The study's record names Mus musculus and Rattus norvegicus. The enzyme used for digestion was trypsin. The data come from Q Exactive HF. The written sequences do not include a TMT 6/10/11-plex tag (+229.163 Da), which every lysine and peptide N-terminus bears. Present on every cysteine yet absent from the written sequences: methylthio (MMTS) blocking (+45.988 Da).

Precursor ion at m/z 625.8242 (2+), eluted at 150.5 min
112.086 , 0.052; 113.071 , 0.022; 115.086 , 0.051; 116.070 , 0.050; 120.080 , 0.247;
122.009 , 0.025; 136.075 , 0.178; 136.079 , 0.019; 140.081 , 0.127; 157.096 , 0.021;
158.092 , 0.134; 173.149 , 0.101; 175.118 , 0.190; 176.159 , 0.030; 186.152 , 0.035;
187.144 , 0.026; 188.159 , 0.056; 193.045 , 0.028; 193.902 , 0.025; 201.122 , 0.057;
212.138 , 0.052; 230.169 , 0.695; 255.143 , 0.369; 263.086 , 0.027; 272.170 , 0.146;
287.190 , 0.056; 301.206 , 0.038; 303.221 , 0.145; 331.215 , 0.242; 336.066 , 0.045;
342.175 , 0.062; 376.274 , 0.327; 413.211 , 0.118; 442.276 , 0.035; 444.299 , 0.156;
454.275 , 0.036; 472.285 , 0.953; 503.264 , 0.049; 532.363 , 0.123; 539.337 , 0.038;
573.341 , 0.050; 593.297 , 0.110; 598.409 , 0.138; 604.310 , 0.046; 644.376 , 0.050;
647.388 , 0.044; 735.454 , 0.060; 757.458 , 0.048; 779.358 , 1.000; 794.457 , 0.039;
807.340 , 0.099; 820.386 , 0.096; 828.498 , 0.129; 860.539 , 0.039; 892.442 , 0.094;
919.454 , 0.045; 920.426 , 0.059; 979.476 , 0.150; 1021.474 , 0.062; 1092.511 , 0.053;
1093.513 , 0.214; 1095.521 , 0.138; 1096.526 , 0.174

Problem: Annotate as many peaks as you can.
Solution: y1 at 175.118; y2 at 272.170; y4 at 472.285; y7 at 807.340; y8 at 920.426; b1 at 331.215; b2 at 444.299; b3 at 593.297; b5 at 779.358; b6 at 892.442; b7 at 979.476; y1-17 at 158.092; y2-17 at 255.143; y3-17 at 342.175; y4-18 at 454.275; a1 at 303.221; internal-LS at 201.122; internal-LC at 263.086; internal-CAD at 336.066; R-17 immonium at 112.086; whole tag at 230.169

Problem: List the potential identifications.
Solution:
#1 TLCADLSPR (prob. 0.99)

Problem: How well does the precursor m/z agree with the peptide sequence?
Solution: Referenced to the computed m/z of 625.8254, the error is -1.9 ppm.

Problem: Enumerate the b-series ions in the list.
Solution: b1, b2, b3, b5, b6 and b7.